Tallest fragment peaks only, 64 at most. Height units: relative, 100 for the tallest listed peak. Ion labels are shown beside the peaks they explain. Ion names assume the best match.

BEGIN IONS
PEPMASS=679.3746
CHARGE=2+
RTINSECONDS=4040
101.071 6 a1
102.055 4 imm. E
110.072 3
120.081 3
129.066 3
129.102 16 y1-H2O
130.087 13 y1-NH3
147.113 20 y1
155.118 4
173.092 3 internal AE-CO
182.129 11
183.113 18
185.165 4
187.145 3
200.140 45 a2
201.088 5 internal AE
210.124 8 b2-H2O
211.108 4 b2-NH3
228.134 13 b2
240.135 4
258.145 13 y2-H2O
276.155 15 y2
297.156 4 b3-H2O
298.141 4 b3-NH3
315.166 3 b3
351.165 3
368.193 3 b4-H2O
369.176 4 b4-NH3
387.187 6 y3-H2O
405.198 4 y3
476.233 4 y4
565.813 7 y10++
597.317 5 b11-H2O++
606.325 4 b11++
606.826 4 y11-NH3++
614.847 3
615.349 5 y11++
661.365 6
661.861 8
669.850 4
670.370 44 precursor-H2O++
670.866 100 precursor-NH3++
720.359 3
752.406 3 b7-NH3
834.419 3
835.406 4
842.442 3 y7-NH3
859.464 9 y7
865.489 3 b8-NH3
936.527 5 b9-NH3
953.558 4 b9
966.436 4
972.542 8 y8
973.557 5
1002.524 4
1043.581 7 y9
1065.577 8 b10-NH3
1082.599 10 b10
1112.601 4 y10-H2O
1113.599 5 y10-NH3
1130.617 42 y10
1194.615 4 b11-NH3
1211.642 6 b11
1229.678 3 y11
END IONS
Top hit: QVSAINRLAEEK
Probability correct: 0.99
Monoisotopic mass: 1356.7361 Da; Error: -1.1 ppm; Organism: Homo sapiens; Neutral mass: 1356.735 Da; Order not fixed by the main ion series: N6-L8

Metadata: The origin of the sample is Homo sapiens. The sample: method: Q Exactive, LC-MS/MS. The sample was digested using trypsin. Fragmentation | HCD.